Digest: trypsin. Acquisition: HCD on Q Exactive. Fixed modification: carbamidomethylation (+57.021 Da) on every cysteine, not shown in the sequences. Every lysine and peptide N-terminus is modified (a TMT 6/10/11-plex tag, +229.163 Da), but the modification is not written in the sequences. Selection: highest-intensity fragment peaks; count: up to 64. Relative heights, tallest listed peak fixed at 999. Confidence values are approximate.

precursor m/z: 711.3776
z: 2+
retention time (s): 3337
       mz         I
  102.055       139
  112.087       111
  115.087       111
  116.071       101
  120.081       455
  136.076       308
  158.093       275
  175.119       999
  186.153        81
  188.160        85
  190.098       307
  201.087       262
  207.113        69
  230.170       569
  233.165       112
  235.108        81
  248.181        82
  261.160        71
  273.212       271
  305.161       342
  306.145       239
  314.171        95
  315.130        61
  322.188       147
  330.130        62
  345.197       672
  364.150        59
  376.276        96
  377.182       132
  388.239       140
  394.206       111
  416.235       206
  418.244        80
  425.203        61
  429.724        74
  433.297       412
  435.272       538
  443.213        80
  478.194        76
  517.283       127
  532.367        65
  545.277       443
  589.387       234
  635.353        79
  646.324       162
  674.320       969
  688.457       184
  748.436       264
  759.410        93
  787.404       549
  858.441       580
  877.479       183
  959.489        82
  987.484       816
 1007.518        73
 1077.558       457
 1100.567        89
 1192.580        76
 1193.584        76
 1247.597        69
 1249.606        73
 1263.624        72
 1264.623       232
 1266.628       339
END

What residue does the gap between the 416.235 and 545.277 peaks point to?
A difference of 129.042 is observed; it matches glutamate (E), residue mass 129.043.

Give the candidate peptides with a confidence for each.
#1 DAEELAEIFR	0.99

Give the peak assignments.
175.119 (y1); 322.188 (y2); 435.272 (y3); 635.353 (y5); 748.436 (y6); 877.479 (y7); 1077.558 (y9); 345.197 (b1); 416.235 (b2); 545.277 (b3); 674.320 (b4); 787.404 (b5); 858.441 (b6); 987.484 (b7); 1100.567 (b8); 158.093 (y1-NH3); 305.161 (y2-NH3); 418.244 (y3-NH3); 388.239 (a2); 517.283 (a3); 646.324 (a4); 759.410 (a5); 959.489 (a7); 201.087 (internal-AE); 233.165 (internal-IF-CO); 261.160 (internal-IF); 314.171 (internal-ELA); 330.130 (internal-AEE); 443.213 (internal-AEEL); 102.055 (imm(E)); 112.087 (imm(R-NH3)); 120.081 (imm(F)); 230.170 (intact tag)

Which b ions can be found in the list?
b1, b2, b3, b4, b5, b6, b7 and b8.